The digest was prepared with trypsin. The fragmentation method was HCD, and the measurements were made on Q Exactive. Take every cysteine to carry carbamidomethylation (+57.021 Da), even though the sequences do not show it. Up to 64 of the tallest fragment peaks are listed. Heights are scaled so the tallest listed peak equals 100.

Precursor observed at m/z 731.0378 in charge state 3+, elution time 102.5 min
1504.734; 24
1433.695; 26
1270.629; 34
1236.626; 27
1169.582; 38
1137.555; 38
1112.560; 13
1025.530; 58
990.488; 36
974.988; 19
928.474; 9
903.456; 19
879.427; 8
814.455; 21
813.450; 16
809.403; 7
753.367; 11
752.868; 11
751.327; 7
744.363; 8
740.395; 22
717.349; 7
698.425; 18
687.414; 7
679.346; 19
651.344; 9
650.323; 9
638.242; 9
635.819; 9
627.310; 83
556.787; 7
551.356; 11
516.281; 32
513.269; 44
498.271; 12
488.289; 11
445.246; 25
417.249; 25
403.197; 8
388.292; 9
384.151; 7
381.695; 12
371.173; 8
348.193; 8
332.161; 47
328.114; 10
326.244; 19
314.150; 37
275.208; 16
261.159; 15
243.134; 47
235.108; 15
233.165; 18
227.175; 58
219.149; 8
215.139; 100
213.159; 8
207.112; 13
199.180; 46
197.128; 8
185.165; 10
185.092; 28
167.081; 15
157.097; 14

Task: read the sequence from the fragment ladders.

The precursor ion (m/z 731.0378, charge 3+) has a neutral mass of 2190.092 Da.

In the y series, reading runs from the C-terminus and begins at water plus a proton (19.018):
y2 275.208: +256.190 = maybe K + K
y3 388.292: +113.084 = L/I
y4 551.356: +163.064 = Y
y5 698.425: +147.069 = F
y6 813.450: +115.025 = D
y7 928.474: +115.024 = D
y8 1025.530: +97.056 = P
y9 1112.560: +87.030 = S
y10 1169.582: +57.022 = G
y11 1270.629: +101.047 = T
y12 1433.695: +163.066 = Y
y13 1504.734: +71.039 = A
From the final y ion to the whole peptide (MH+): 686.36 = a stretch of undetermined residues

From these steps alone: <686.36>AYTGSPDDFYL<256.190>. Read L as L or I.

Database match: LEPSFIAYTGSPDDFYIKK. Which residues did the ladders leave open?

LEPSFI accounts for the 686.36 gap (calc. 686.364).
KK accounts for the 256.190 gap (calc. 256.190).
Whole peptide: calculated 2190.088 Da, measured 2190.092.

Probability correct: 0.99
Peak annotations:
PS-CO internal: 157.097
PS-H2O internal: 167.081
PS internal: 185.092
SF-CO internal: 207.112
a2+: 215.139
FI-CO internal: 233.165
SF internal: 235.108
b2+: 243.134
FI internal: 261.159
y2+: 275.208
PSF-H2O internal: 314.150
PDD internal: 328.114
PSF internal: 332.161
SFI internal: 348.193
y3+: 388.292
PSFI internal: 445.246
y8++: 513.269
PSFIA internal: 516.281
y4+: 551.356
y9++: 556.787
y11-NH3++: 627.310
y11++: 635.819
PDDFY internal: 638.242
y17+++: 650.323
PSFIAY internal: 679.346
y5+: 698.425
y12++: 717.349
b7-H2O+: 740.395
y13-NH3++: 744.363
PDDFYI internal: 751.327
y13++: 752.868
y13++ iso1: 753.367
y14++: 809.403
y6+: 813.450
b8-H2O+: 903.456
y7+: 928.474
y17++: 974.988
y8+: 1025.530
y9+: 1112.560
y10+: 1169.582
y11+: 1270.629
y12+: 1433.695
y13+: 1504.734